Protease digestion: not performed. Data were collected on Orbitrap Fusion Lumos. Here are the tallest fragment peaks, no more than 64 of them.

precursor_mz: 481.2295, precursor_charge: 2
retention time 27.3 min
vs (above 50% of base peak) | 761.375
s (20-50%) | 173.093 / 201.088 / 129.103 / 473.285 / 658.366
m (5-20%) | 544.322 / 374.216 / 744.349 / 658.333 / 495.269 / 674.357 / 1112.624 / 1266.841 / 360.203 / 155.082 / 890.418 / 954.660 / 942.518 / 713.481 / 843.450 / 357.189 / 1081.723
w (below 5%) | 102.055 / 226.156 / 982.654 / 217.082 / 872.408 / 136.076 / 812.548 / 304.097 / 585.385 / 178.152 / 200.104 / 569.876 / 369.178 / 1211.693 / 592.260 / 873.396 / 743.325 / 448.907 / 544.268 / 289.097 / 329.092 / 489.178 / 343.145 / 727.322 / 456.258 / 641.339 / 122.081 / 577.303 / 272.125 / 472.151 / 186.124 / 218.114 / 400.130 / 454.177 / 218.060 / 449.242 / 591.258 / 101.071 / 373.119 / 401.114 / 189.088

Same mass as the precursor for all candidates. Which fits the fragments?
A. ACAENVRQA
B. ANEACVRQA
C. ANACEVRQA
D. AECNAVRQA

Option: D; peptide: AECNAVRQA.

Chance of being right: 0.99
Annotated peaks: 761.375 y7, 173.093 a2, 201.088 b2, 473.285 y4, 658.366 y6, 544.322 y5, 374.216 y3, 744.349 b7, 890.418 y8, 357.189 y3-NH3, 102.055 imm(E), 872.408 b8, 304.097 b3, 200.104 y2-H2O, 873.396 y8-NH3, 289.097 int. CNA, 489.178 b5, 727.322 b7-NH3, 456.258 y4-NH3, 641.339 y6-NH3, 472.151 b5-NH3, 218.114 y2, 400.130 b4-H2O, 218.060 int. CN, 101.071 imm(Q), 401.114 b4-NH3